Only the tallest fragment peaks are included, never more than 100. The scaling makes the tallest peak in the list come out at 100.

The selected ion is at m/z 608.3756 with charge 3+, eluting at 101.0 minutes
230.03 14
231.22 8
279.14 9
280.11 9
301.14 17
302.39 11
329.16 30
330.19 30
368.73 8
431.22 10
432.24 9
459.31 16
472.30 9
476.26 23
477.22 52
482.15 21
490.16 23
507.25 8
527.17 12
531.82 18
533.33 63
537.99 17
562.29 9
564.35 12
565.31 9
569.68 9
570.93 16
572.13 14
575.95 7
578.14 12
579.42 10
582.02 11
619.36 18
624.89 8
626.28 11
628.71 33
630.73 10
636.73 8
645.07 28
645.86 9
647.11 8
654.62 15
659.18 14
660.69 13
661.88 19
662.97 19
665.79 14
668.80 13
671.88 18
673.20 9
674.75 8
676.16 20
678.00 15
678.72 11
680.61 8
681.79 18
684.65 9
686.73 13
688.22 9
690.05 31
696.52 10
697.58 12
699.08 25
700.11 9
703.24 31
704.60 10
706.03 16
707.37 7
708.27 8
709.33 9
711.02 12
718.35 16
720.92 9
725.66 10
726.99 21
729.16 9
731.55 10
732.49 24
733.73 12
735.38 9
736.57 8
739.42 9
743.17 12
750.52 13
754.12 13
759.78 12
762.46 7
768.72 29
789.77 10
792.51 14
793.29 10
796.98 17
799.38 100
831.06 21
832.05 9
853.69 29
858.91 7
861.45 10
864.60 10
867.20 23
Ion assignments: 619.36 y5, 732.49 y6, 861.45 y7, 431.22 y7 2+, 686.73 y11 2+, 750.52 y12 2+, 799.38 y13 2+, 533.33 y13 3+
Possible peptides:
#1 [Acetyl]-ALPKRIIKEIETLTR: 99%
Modified residues: acetylation on the N-terminus
Error: +0.5 ppm
Share of listed intensity explained: 16%
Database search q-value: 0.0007
Protein match: Ubiquitin-conjugating enzyme E2 13 (ubc13, O13685)
Position in protein: 2-16
Protein's organism: Schizosaccharomyces pombe
Stretches of unproven order: A1-L2, R5-K8, E11-R15

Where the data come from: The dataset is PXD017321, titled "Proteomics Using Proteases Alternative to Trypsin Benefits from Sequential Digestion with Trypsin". organism=Schizosaccharomyces pombe OY26. Sample details: strain: oy26; material: whole cell lysate; extract: in-gel digest with AspN. enzyme=Asp-N. These are CID spectra acquired on LTQ Orbitrap Elite. Fragment tolerance: 0.5 m/z.